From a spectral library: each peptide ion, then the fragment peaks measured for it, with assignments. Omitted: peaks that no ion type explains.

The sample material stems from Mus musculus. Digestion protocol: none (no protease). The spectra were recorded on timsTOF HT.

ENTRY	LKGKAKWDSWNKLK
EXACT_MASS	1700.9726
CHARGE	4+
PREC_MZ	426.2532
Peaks
[260.201,36%] y2,
[356.229,35%] internal NKL,
[388.288,48%] y3,
[397.982,40%] y13^4+,
[398.253,37%] b7-17^2+,
[485.309,89%] y4-17,
[487.609,68%] y12^3+,
[502.335,79%] y4,
[530.308,59%] y13^3+,
[530.640,100%] y13^3+ iso1,
[538.776,50%] y8^2+,
[638.350,37%] y10^2+,
[657.850,56%] b11^2+,
[688.415,41%] y5,
[713.395,34%] b12-17^2+,
[775.443,49%] y6,
[890.466,45%] y7,
[1076.556,66%] y8
Match probability: 99%

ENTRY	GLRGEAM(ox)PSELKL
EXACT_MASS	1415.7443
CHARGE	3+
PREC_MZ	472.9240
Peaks
[260.195,4%] y2,
[314.134,12%] internal PSE,
[343.705,5%] y6^2+,
[373.278,4%] y3,
[427.221,11%] internal PSEL,
[443.744,4%] y8-18^2+,
[451.589,20%] p-64^3+,
[467.245,5%] p-17^3+,
[484.313,7%] y4-18,
[502.332,11%] y4,
[513.279,23%] b5,
[556.321,15%] a6,
[566.304,7%] b6-18,
[584.317,82%] b6,
[667.352,5%] b7-64,
[668.402,9%] y6-18,
[686.406,100%] y6,
[731.350,38%] b7
Match probability: 99%